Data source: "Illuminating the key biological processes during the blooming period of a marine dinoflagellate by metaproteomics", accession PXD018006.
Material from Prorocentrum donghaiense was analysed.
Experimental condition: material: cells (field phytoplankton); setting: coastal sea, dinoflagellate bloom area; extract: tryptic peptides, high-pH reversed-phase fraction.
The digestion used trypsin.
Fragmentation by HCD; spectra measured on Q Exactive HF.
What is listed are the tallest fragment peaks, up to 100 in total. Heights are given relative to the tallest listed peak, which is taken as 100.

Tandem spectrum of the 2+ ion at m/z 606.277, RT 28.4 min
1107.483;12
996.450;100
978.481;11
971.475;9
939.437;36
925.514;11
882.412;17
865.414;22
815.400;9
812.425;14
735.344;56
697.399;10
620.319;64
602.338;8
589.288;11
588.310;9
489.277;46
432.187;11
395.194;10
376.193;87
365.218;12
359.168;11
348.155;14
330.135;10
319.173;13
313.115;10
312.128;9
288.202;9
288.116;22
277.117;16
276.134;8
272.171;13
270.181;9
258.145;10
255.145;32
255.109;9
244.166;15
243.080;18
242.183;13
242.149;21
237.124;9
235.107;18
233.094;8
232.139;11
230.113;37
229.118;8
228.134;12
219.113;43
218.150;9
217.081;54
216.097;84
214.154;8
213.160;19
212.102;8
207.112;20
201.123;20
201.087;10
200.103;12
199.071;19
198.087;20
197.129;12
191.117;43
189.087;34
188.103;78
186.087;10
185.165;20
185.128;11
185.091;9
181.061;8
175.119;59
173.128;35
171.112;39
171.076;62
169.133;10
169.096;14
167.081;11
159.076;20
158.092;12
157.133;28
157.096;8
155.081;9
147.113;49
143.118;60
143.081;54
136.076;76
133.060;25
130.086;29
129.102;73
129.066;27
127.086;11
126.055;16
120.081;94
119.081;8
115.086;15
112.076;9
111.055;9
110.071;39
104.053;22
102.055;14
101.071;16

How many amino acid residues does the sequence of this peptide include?
The peptide is 12 residues long.

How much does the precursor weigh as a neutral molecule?
1210.539 Da, obtained as 2 × (m/z − 1.00728).

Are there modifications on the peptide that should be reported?
No reportable modification.

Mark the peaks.
ion	m/z
y1	175.119
y2	232.139
y3	319.173
y4	376.193
y5	489.277
y6	620.319
y7	735.344
y8	882.412
y9	939.437
y10	996.450
b2	216.097
b4	330.135
y1-17	158.092
y4-17	359.168
b2-18	198.087
b2-17	199.071
b3-18	255.109
b4-18	312.128
b4-17	313.115
a2	188.103
internal IGS	258.145
imm(M)	104.053
imm(F)	120.081

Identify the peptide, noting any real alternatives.
1) NTGGFDMIGSGR: 99%

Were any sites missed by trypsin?
Zero missed sites.